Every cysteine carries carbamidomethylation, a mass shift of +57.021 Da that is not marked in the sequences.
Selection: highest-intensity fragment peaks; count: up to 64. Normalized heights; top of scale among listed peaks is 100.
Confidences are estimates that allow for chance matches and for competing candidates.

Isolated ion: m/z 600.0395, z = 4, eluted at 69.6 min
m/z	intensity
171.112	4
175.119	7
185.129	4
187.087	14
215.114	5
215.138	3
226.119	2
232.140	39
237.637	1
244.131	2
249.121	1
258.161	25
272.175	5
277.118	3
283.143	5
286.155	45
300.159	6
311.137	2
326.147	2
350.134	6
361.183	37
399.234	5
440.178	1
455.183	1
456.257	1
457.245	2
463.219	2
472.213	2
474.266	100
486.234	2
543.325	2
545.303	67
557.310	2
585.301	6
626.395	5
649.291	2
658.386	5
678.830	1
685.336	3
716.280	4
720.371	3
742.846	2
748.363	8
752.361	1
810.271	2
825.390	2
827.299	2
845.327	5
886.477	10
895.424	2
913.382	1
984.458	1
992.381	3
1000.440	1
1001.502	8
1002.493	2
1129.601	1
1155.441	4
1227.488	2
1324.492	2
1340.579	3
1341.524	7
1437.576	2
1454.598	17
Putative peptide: VWLGEYFEEDKDGGNLALEGR
Match probability: 99%
Other candidates: none in contention
Mods: none
Chemical formula: C107H157N27O36
Monoisotopic mass: 2396.1285 Da
Error: +0.2 ppm
Backbone bonds with an ion: 15 of 20
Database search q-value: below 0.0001
Taxon: Sordaria macrospora
Measured neutral mass: 2396.129 Da
Matched peaks:
* 171.112 = internal-LG
* 175.119 = y1+
* 185.129 = internal-LA
* 215.114 = y2-NH3+
* 232.140 = y2+
* 237.637 = y4++
* 244.131 = internal-DK
* 249.121 = internal-FE-CO
* 258.161 = a2+
* 277.118 = internal-FE
* 283.143 = internal-YF-CO
* 286.155 = b2+
* 311.137 = internal-YF
* 350.134 = internal-GEY
* 361.183 = y3+
* 399.234 = b3+
* 440.178 = internal-EYF
* 456.257 = b4+
* 457.245 = y4-NH3+
* 463.219 = internal-LGEY
* 474.266 = y4+
* 486.234 = internal-WLGE
* 545.303 = y5+
* 557.310 = a5+
* 585.301 = b5+
* 658.386 = y6+
* 678.830 = y13-NH3++
* 720.371 = a6+
* 742.846 = y14-H2O++
* 748.363 = b6+
* 825.390 = y15++
* 886.477 = y9+
* 895.424 = b7+
* 984.458 = y10-NH3+
* 1001.502 = y10+
* 1129.601 = y11+

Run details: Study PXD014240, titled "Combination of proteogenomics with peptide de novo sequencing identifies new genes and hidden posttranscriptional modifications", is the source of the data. Derived from Sordaria macrospora. Experimental condition: strain: R19027 (wild type); genotype: wild type; genome: PRJNA391581; material: mycelium; time: 7 days; medium: BMM liquid medium; method: trypsin digestion, pH 8. The digest was prepared with trypsin.